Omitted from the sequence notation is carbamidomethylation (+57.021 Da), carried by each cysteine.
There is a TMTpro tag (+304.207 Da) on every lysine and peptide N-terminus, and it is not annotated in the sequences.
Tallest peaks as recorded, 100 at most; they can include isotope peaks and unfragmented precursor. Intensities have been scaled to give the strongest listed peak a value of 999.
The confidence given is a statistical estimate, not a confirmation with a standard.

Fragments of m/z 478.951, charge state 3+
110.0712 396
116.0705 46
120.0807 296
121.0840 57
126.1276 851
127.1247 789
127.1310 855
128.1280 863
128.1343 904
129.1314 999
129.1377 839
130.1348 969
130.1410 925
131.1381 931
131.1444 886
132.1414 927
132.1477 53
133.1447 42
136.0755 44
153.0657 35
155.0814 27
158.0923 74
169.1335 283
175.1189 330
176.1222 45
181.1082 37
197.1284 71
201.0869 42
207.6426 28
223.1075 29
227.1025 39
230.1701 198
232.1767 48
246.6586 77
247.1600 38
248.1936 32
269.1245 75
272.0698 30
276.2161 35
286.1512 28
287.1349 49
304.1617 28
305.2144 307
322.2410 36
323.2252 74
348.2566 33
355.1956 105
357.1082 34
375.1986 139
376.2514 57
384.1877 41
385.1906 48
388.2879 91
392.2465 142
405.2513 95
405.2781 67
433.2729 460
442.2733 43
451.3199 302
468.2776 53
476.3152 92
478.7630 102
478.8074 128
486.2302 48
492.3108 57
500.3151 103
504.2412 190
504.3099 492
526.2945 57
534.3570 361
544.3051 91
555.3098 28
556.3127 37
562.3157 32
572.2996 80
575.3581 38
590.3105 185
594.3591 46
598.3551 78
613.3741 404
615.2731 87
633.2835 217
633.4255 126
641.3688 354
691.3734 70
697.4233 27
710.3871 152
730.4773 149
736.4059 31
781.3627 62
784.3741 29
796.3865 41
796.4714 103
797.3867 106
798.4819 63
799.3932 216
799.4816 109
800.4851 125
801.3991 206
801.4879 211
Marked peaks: y1 = 451.3199; y2 = 598.3551; y3 = 697.4233; b1 = 433.2729; b2 = 504.3099; b3 = 641.3688; y2-CH4SO = 534.3570; y3-CH4SO = 633.4255; y4-CH4SO = 730.4773; a1 = 405.2781; a2 = 476.3152; a3 = 613.3741; immonium H = 110.0712; intact tag = 305.2144; reporter = 126.1276; reporter = 127.1247; reporter = 127.1310; reporter = 128.1280; reporter = 128.1343; reporter = 129.1314; reporter = 129.1377; reporter = 130.1348; reporter = 130.1410; reporter = 131.1381; reporter = 131.1444; reporter = 132.1414; reporter = 132.1477; reporter = 133.1447
Putative peptide: QAHPVM[Oxidation]K (98%)
Modifications: oxidation on M6
Monoisotopic mass: 1433.8310 Da
Backbone bonds with an ion: 6 of 6
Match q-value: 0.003
Species: Mus musculus
Precursor neutral mass: 1433.831 Da
Residues the ladder does not order: none

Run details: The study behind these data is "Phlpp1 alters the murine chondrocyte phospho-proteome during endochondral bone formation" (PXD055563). Derived from Mus musculus. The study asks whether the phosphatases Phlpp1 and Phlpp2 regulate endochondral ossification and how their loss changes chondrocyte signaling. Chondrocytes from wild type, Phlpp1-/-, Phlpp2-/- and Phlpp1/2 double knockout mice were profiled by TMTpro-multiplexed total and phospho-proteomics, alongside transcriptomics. The sample: material: chondrocytes; extract: total protein (unenriched); fraction: 07. The peptides result from digestion with trypsin. The data come from Orbitrap Fusion Lumos.